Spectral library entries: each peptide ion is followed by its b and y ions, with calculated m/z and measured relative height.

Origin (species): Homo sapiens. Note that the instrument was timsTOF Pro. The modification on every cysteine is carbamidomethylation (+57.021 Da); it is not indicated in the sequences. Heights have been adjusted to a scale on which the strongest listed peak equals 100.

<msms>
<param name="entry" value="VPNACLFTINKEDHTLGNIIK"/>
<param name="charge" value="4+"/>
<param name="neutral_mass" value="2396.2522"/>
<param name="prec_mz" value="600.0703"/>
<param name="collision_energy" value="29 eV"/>
<mz_values>260.20 311.17 373.28 382.21 448.27 505.79 542.24 544.35 570.31 634.35 655.32 657.43 691.38 747.92 758.48 798.44 802.39 870.92 871.98 895.54 903.44 928.52 1008.53 1010.56 1013.00 1016.52 1044.05 1101.07 1139.61</mz_values>
<intensity_values>30 48 31 54 30 30 52 32 76 76 98 44 51 100 81 68 35 50 27 14 13 55 56 18 58 75 29 60 48</intensity_values>
<annotation>"y2" "b3" "y3" "b4" "y8 2+" "y9 2+" "b5" "y5" "y10 2+" "y11 2+" "b6" "y6" "y12 2+" "y13 2+" "y7" "y14 2+" "b7" "b15 2+" "y15 2+" "y8" "b8" "y16 2+" "y17 2+" "y9" "b18 2+" "b9" "y18 2+" "y19 2+" "y10"</annotation>
</msms>

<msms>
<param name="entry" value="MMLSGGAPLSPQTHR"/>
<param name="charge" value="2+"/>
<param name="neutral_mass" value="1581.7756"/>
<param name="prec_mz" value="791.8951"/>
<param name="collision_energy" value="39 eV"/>
<mz_values>263.09 312.18 376.17 413.23 463.20 520.23 541.28 577.25 638.34 648.28 725.37 745.34 838.45 858.42 935.51 945.45 1006.54 1063.56 1120.59 1207.62 1320.70</mz_values>
<intensity_values>22 22 25 5 37 10 23 35 25 19 100 5 5 20 48 17 15 10 27 24 9</intensity_values>
<annotation>"b2" "y2" "b3" "y3" "b4" "b5" "y4" "b6" "y5" "b7" "y6" "b8" "y7" "b9" "y8" "b10" "y9" "y10" "y11" "y12" "y13"</annotation>
</msms>

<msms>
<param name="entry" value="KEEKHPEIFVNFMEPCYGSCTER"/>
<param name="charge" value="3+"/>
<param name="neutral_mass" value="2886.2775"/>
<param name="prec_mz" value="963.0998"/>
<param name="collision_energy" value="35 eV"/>
<mz_values>515.28 565.22 709.29 872.36 879.93 928.46 948.89 1008.47 1032.39 1129.44</mz_values>
<intensity_values>28 100 72 12 58 41 35 47 64 78</intensity_values>
<annotation>"b4" "y9 2+" "y6" "y7" "b14 2+" "b15 2+" "y15 2+" "b16 2+" "y8" "y9"</annotation>
</msms>

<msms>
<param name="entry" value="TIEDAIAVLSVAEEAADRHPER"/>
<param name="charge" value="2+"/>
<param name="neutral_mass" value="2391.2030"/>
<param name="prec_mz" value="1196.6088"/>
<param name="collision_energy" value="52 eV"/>
<mz_values>344.18 401.21 538.27 694.37 880.44 1280.60</mz_values>
<intensity_values>46 100 25 66 12 12</intensity_values>
<annotation>"b3" "y3" "y4" "y5" "y7" "y11"</annotation>
</msms>

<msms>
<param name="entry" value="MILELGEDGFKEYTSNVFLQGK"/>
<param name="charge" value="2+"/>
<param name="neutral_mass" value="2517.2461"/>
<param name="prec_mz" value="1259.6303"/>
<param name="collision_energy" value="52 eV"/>
<mz_values>245.13 332.19 445.28 487.26 592.35 600.34 657.36 691.41 786.41 805.46 892.49 901.43 958.46 1285.64 1617.83</mz_values>
<intensity_values>56 15 59 79 100 34 42 37 30 14 33 36 52 27 62</intensity_values>
<annotation>"b2" "y3" "y4" "b4" "y5" "b5" "b6" "y6" "b7" "y7" "y8" "b8" "b9" "y11" "y14"</annotation>
</msms>

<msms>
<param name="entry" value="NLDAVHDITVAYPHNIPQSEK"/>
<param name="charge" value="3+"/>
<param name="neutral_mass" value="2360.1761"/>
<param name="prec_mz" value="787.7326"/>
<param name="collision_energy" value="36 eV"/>
<mz_values>228.13 246.13 276.16 343.16 363.19 414.20 476.75 513.27 525.27 575.30 588.30 606.80 650.33 701.38 742.38 765.35 773.89 798.92 815.43 856.44 878.44 887.45 924.97 952.48 974.50 979.48 1000.01 1010.02 1049.54 1067.53 1078.55 1149.59</mz_values>
<intensity_values>71 31 100 61 93 95 52 42 95 51 81 83 39 13 25 57 65 48 43 69 12 34 49 36 58 49 55 54 59 46 27 29</intensity_values>
<annotation>"b2" "y4 2+" "y2" "b3" "y3" "b4" "y8 2+" "b5" "y9 2+" "b11 2+" "y5" "y10 2+" "b6" "y6" "y13 2+" "b7" "b14 2+" "y14 2+" "y7" "y15 2+" "b8" "b16 2+" "y16 2+" "y8" "y17 2+" "b9" "b18 2+" "y18 2+" "y9" "y19 2+" "b10" "b11"</annotation>
</msms>

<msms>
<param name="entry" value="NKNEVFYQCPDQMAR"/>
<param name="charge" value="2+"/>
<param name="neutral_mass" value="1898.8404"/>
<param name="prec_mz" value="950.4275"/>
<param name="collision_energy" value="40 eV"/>
<mz_values>243.15 357.19 486.23 505.26 585.30 732.37 877.37 1168.49 1315.56</mz_values>
<intensity_values>80 82 94 78 49 100 43 20 43</intensity_values>
<annotation>"b2" "b3" "b4" "y4" "b5" "b6" "y7" "y9" "y10"</annotation>
</msms>

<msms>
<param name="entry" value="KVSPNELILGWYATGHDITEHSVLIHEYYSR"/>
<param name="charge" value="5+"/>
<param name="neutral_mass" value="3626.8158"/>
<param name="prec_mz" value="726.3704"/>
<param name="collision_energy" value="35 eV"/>
<mz_values>228.17 262.15 315.20 328.17 384.72 412.26 425.21 427.69 441.26 484.24 526.30 526.31 540.78 588.28 590.31 619.35 633.83 655.34 700.88 702.36 717.32 766.88 768.43 817.40 854.38 873.94 881.51 931.46 941.48 967.46 994.59 999.99 1028.50 1048.54 1051.61 1079.02 1080.55 1114.54 1179.62 1181.59 1196.07 1237.69 1266.65 1317.62 1487.25</mz_values>
<intensity_values>7 14 7 20 3 15 18 33 18 45 20 21 37 38 27 9 25 100 18 30 47 17 81 17 64 13 61 12 31 31 14 4 15 14 35 22 8 19 20 9 22 7 14 4 4</intensity_values>
<annotation>"b2" "y2" "b3" "b6 2+" "b7 2+" "b4" "y3" "y6 2+" "b8 2+" "y7 2+" "b5" "b10 2+" "y8 2+" "y4" "y9 2+" "b11 2+" "y10 2+" "b6" "b12 2+" "y11 2+" "y5" "y12 2+" "b7" "y13 2+" "y6" "y14 2+" "b8" "y15 2+" "b17 2+" "y7" "b9" "y16 2+" "y17 2+" "b19 2+" "b10" "y18 2+" "y8" "y19 2+" "y9" "b21 2+" "y20 2+" "b11" "y10" "y22 2+" "y25 2+"</annotation>
</msms>

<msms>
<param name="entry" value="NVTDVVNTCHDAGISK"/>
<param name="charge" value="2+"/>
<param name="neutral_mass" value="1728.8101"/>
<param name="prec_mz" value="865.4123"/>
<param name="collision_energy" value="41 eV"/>
<mz_values>214.12 234.14 315.17 347.23 404.25 430.19 475.29 529.26 590.31 628.33 727.37 843.42 887.40 988.45 1102.49 1201.56 1255.54 1300.63 1496.68 1516.71</mz_values>
<intensity_values>36 52 38 46 60 100 47 68 22 35 40 38 41 42 67 55 8 8 8 19</intensity_values>
<annotation>"b2" "y2" "b3" "y3" "y4" "b4" "y5" "b5" "y6" "b6" "y7" "b8" "y8" "y9" "y10" "y11" "b11" "y12" "b14" "y14"</annotation>
</msms>

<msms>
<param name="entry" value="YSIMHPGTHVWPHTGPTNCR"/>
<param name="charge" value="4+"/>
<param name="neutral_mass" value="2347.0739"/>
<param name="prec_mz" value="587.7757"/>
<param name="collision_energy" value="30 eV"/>
<mz_values>324.15 335.15 449.19 471.71 512.74 520.24 550.24 613.28 647.29 704.31 729.34 731.34 805.36 810.38 851.40 858.90 887.41 942.42 992.95 1024.47 1039.47</mz_values>
<intensity_values>8 16 8 18 45 72 41 38 20 100 51 44 36 25 35 46 16 8 32 8 44</intensity_values>
<annotation>"y5 2+" "y2" "y3" "y8 2+" "b9 2+" "y9 2+" "y4" "y10 2+" "y5" "y6" "b6" "y12 2+" "y7" "y14 2+" "b15 2+" "y15 2+" "b8" "y8" "y17 2+" "b9" "y9"</annotation>
</msms>

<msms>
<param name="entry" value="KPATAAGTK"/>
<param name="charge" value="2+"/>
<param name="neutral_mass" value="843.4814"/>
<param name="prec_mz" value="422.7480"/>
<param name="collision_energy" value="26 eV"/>
<mz_values>248.16 297.19 305.18 376.22 447.26 469.28 540.31 548.30 597.34 619.34 698.38 716.39</mz_values>
<intensity_values>33 25 44 24 19 28 25 57 33 31 28 100</intensity_values>
<annotation>"y2" "b3" "y3" "y4" "y5" "b5" "b6" "y6" "b7" "y7" "b8" "y8"</annotation>
</msms>

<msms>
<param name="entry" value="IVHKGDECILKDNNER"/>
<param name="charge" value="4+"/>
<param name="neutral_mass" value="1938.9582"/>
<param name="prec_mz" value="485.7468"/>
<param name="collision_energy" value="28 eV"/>
<mz_values>304.16 350.22 388.19 418.20 444.73 470.22 501.27 532.25 581.29 645.81 647.27 650.36 703.32 731.83 775.37 779.40 795.88 888.45 939.44</mz_values>
<intensity_values>9 47 46 20 60 40 10 83 26 8 100 6 6 6 40 30 36 28 29</intensity_values>
<annotation>"y2" "b3" "y6 2+" "y3" "y7 2+" "b8 2+" "y8 2+" "y4" "y9 2+" "y10 2+" "y5" "b6" "y11 2+" "y12 2+" "y6" "b7" "y13 2+" "y7" "b8"</annotation>
</msms>

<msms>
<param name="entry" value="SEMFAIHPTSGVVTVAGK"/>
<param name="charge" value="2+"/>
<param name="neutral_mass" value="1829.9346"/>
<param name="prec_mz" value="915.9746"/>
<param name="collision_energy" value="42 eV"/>
<mz_values>275.17 475.29 495.19 566.23 673.42 679.31 816.37 918.53 1015.58 1356.66</mz_values>
<intensity_values>61 100 47 31 29 76 54 54 34 23</intensity_values>
<annotation>"y3" "y5" "b4" "b5" "y7" "b6" "b7" "y10" "y11" "b13"</annotation>
</msms>

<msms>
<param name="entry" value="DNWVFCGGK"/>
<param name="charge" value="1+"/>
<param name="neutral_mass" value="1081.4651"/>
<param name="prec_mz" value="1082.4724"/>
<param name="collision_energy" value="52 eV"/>
<mz_values>416.16 421.19 515.22 568.25 662.29 822.32 853.40</mz_values>
<intensity_values>65 31 46 86 89 16 100</intensity_values>
<annotation>"b3" "y4" "b4" "y5" "b5" "b6" "y7"</annotation>
</msms>